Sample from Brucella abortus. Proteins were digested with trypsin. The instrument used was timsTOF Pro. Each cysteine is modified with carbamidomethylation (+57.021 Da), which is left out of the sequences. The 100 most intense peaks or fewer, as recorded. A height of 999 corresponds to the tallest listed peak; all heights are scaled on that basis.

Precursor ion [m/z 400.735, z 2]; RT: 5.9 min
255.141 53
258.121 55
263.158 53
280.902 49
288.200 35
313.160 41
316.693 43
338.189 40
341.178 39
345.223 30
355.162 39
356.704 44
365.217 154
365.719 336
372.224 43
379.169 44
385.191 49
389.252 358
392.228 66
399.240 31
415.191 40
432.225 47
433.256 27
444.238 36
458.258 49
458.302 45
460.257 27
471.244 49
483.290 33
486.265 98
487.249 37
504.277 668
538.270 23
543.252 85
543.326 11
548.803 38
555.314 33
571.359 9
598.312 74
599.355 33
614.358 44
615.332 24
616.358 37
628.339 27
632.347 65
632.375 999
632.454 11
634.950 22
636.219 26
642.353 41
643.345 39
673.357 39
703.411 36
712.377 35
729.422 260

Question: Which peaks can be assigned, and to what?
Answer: 288.200 (y2), 389.252 (y3), 504.277 (y4), 632.375 (y5), 316.693 (y5^2), 729.422 (y6), 365.217 (y6^2), 372.224 (y3-17), 486.265 (y4-18), 487.249 (y4-17), 614.358 (y5-18), 356.704 (y6-17^2), 392.228 (precursor-17^2), 458.258 (internal KDTL), 555.314 (internal PKDTL)

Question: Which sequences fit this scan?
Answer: APKDTLR
Confidence: confident
Also possible: nothing close

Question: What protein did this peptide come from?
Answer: Alkyl hydroperoxide reductase C (ahpC, Q578J3), residues 153 to 159.

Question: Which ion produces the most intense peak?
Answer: The ion observed at m/z 632.375 is y5. It represents the last 5 residues (KDTLR), charge 1+.